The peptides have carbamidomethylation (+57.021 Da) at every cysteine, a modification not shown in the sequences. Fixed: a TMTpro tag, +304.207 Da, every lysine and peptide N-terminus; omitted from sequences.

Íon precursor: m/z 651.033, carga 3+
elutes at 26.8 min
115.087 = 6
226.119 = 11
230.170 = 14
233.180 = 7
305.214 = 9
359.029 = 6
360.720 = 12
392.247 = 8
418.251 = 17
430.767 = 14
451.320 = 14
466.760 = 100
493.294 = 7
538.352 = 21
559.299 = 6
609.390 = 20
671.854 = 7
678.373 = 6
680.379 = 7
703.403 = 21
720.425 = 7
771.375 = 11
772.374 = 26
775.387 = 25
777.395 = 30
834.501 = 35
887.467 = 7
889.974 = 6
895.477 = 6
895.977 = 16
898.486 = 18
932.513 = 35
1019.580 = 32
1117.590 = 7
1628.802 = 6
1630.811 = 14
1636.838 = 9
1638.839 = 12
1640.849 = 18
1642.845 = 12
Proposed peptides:
1) STARPN(+0.98)GQPQASK (confidence 99%)
Mods: deamidation on N6; Chemical formula: C70[13C]14H141N21[15N]4O27; Calculated mass: 1950.0780 Da; Intensity explained: 54%; Bonds covered: 8 of 12; Observed mass: 1950.077 Da; Residues whose order the peaks leave open: A3-R4, P5-N6, G7-Q8, P9-Q10
Assigned peaks: internal QP at 226.119 | cleaved tag at 305.214 | b(4)^2 at 360.720 | b(1) at 392.247 | y(1) at 451.320 | b(6)^2 at 466.760 | b(2) at 493.294 | y(2) at 538.352 | b(8)^2 at 559.299 | y(3) at 609.390 | b(10)^2 at 671.854 | b(4)-NH3 at 703.403 | b(4) at 720.425 | y(5) at 834.501 | b(6) at 932.513 | y(7) at 1019.580 | b(8) at 1117.590

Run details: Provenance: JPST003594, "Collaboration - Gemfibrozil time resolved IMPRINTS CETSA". Sample species: Homo sapiens. Enzyme: trypsin. Spectra from Q Exactive, fragmentation method HCD.